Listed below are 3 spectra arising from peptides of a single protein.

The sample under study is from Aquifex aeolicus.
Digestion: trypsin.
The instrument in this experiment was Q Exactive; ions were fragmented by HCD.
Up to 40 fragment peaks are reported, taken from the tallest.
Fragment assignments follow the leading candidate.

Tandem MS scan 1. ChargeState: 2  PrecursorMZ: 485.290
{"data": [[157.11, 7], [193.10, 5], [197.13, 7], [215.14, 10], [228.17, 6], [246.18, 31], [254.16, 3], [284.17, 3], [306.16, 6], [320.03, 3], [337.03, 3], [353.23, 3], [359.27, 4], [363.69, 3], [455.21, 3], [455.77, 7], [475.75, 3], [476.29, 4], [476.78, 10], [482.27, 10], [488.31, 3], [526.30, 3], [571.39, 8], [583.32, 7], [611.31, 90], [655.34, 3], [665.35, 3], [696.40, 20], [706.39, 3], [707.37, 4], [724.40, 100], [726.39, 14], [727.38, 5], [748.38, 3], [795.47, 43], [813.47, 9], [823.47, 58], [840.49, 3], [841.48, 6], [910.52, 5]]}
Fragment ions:
246.18	y2 +VK
359.27	y3 +I
488.31	y4 +E
813.47	y7 +PVE
254.16	b2 +RP
353.23	b3 +V
482.27	b4 +E
611.31	b5 +E
306.16	b5 2+
724.40	b6 +I
823.47	b7 +V
228.17	y2-H2O
706.39	b6-H2O
707.37	b6-NH3
583.32	a5
696.40	a6
795.47	a7
476.78	precursor-NH3 2+
197.13	internal PV
455.21	internal PVEE
Best hit: RPVEEIVK
Probability: 0.99

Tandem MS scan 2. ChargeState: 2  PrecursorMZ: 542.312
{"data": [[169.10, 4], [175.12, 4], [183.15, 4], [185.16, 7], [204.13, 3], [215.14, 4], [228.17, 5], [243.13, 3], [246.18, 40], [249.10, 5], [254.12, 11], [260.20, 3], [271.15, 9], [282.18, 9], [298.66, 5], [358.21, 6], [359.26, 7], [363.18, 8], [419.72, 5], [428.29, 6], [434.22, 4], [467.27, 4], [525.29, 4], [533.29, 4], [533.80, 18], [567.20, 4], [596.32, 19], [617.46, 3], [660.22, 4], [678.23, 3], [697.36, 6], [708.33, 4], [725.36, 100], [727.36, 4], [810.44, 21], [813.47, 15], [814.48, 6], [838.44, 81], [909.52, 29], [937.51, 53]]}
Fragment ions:
246.18	y2 +VK
359.26	y3 +I
813.47	y7
271.15	b2 +NR
467.27	b4 +PV
596.32	b5 +E
298.66	b5 2+
725.36	b6 +E
363.18	b6 2+
838.44	b7 +I
419.72	b7 2+
937.51	b8 +V
228.17	y2-H2O
254.12	b2-NH3
708.33	b6-NH3
697.36	a6
810.44	a7
909.52	a8
533.80	precursor-NH3 2+
215.14	internal EI-CO
243.13	internal EI
Best hit: NRPVEEIVK
Probability: 0.99

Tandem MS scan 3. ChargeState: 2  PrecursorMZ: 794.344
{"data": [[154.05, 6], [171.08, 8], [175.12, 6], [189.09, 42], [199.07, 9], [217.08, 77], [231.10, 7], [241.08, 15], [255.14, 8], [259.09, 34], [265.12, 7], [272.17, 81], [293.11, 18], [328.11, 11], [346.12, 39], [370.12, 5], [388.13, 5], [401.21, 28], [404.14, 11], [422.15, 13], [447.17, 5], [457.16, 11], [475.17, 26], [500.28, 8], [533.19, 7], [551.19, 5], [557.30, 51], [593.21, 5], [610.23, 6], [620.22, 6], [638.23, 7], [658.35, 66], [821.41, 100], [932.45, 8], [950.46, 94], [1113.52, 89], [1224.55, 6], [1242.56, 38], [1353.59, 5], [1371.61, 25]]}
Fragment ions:
175.12	y1 +R
272.17	y2 +P
401.21	y3 +E
500.28	y4 +V
557.30	y5 +G
658.35	y6 +T
821.41	y7 +Y
950.46	y8 +E
1113.52	y9 +Y
1242.56	y10 +E
1371.61	y11 +E
217.08	b2 +SE
346.12	b3 +E
475.17	b4 +E
638.23	b5 +Y
255.14	y2-NH3
932.45	y8-H2O
1224.55	y10-H2O
1353.59	y11-H2O
199.07	b2-H2O
328.11	b3-H2O
457.16	b4-H2O
620.22	b5-H2O
189.09	a2
447.17	a4
610.23	a5
231.10	internal EE-CO
241.08	internal EE-H2O
259.09	internal EE
265.12	internal YT
293.11	internal EY
370.12	internal EEE-H2O
388.13	internal EEE
404.14	internal EEY-H2O
422.15	internal EEY
551.19	internal EEEY
Best hit: SEEEYEYTGVEPR
Probability: 0.99

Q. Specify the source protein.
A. citrate synthase (unknown stereospecificity) (gltA, O66541).

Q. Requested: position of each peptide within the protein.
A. NRPVEEIVK (118-126), RPVEEIVK (119-126), SEEEYEYTGVEPR (238-250).

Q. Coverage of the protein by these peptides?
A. The peptides cover 22 of the 259 residues, i.e. 8%.